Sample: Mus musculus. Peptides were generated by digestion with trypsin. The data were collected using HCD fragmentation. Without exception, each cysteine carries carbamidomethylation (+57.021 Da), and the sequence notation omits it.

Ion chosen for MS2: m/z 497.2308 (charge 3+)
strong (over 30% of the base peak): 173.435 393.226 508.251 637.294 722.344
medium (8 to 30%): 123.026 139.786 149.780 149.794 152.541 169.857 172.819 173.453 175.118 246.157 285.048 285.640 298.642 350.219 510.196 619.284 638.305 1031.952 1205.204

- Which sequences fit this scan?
  1) VLHQEDMEDFAR	0.99

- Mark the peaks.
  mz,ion
175.118,y1
246.157,y2
393.226,y3
508.251,y4
637.294,y5
350.219,b3
722.344,b6
619.284,y5-H2O
510.196,int HQED

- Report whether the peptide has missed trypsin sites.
  No site was missed.